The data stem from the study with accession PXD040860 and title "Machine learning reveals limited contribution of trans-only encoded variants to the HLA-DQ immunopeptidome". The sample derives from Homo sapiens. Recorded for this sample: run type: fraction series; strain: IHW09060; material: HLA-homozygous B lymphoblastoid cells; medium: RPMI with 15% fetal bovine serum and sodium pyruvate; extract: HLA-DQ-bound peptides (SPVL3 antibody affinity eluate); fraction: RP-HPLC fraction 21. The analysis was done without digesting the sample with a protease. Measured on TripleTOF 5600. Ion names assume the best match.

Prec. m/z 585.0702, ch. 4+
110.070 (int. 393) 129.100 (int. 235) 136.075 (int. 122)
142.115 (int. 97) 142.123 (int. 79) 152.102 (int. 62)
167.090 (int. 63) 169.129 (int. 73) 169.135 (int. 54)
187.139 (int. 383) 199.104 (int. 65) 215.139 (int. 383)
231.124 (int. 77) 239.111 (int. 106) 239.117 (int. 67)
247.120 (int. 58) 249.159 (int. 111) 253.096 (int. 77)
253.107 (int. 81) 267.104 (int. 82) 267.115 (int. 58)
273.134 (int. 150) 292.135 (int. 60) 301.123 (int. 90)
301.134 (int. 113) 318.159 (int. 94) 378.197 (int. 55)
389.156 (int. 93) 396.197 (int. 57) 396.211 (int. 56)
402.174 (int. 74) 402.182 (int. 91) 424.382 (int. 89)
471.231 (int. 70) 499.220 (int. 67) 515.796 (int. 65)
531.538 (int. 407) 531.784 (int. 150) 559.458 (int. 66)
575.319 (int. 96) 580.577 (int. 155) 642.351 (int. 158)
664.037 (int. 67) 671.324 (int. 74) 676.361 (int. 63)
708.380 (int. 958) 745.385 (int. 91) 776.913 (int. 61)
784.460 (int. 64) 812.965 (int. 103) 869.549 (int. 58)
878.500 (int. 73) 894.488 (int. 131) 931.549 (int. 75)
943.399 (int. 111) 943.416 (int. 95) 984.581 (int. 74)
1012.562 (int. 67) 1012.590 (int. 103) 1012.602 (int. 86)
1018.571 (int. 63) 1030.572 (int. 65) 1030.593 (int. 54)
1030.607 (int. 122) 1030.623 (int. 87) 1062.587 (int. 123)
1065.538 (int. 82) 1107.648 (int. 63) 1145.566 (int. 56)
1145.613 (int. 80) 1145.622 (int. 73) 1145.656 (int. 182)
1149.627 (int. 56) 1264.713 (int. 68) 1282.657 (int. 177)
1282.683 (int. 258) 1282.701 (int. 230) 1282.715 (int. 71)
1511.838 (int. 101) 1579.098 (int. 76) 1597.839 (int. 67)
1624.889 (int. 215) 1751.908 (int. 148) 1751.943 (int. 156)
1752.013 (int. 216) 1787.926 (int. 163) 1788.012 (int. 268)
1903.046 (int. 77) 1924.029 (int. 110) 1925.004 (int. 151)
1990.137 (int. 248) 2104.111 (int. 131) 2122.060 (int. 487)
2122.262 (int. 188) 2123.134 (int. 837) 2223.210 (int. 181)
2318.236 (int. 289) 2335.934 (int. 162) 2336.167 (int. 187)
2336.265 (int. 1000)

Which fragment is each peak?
{"y2": 247.120, "y8": 931.549, "y9": 1030.593, "y9^2+": 515.796, "y10": 1145.613, "y11": 1282.683, "y13": 1511.838, "y14": 1624.889, "y14^2+": 812.965, "y15": 1787.926, "y15^2+": 894.488, "y16": 1925.004, "y16^3+": 642.351, "y18": 2123.134, "y18^3+": 708.380, "y18^4+": 531.538, "b2": 215.139, "y7-18": 784.460, "y9-18": 1012.590, "a2": 187.139, "prec-18^4+": 580.577, "internal-YLT": 378.197, "internal-THY": 402.174, "imm H": 110.070, "imm Y": 136.075, "y18^4+ isotope": 531.784}

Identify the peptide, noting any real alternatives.
LTPTHYLTKHDVERLKASLD - 99%